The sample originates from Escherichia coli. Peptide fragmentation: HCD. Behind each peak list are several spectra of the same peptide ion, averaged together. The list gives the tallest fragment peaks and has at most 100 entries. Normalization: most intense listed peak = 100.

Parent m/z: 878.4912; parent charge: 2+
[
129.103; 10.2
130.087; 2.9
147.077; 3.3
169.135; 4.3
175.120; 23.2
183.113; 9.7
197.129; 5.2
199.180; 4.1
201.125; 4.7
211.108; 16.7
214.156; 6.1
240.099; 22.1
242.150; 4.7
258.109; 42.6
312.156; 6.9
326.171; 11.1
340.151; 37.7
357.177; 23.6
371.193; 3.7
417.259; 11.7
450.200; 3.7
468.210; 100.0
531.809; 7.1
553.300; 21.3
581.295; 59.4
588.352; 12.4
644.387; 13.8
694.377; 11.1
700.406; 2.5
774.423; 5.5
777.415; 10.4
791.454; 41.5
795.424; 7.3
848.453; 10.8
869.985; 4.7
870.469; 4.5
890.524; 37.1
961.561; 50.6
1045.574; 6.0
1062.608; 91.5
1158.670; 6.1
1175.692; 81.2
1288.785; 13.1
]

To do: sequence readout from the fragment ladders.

The 2+ precursor ion, m/z 878.4912, has neutral mass 1754.968 Da.

Reading from the C-terminal end, the y series starts at water plus a proton (19.018):
y1 175.120: +156.102 = R
y3 417.259: +242.139 = possibly E + L/I, or K + N (order not shown)
y5 644.387: +227.128 = possibly A + R, or L/I + N, or Q + V (order not shown)
y6 791.454: +147.067 = F
y7 890.524: +99.070 = V
y8 961.561: +71.037 = A
y9 1062.608: +101.047 = T
y10 1175.692: +113.084 = L/I
y11 1288.785: +113.093 = L/I
Gap from the last y ion to MH+: 467.19 = a gap (residues unknown)

b series, N-terminal residue first, counted from a proton (1.007):
b? 211.108: +210.101 = a gap (residues unknown)
b? 340.151: +129.043 = E
b? 468.210: +128.059 = Q
b? 581.295: +113.085 = L/I
b? 694.377: +113.082 = L/I
b? 795.424: +101.047 = T

These singly charged ions give only part of the sequence: {210.101}EQLLTAVF{227.128}{242.139}R. L = Leu or Ile.

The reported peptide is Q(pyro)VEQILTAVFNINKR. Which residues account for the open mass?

Q(pyro)V accounts for the 210.101 gap (calc. 210.100).
NI accounts for the 227.128 gap (calc. 227.127).
NK accounts for the 242.139 gap (calc. 242.138).
Peptide mass: 1754.968 Da (calculated).

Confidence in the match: very high
Peaks accounted for:
- y1, 175.120
- a2, 183.113
- b2, 211.108
- QI-CO internal, 214.156
- EQ-H2O internal, 240.099
- QI internal, 242.150
- EQ internal, 258.109
- a3, 312.156
- b3, 340.151
- VEQ internal, 357.177
- EQI internal, 371.193
- y3, 417.259
- b4-H2O, 450.200
- b4, 468.210
- y9++, 531.809
- a5, 553.300
- b5, 581.295
- y10++, 588.352
- y5, 644.387
- b6, 694.377
- y12-NH3++, 700.406
- y6-NH3, 774.423
- b7-H2O, 777.415
- y6, 791.454
- b7, 795.424
- b8-H2O, 848.453
- precursor-NH3++, 869.985
- y7, 890.524
- y8, 961.561
- y9-NH3, 1045.574
- y9, 1062.608
- y10-NH3, 1158.670
- y10, 1175.692
- y11, 1288.785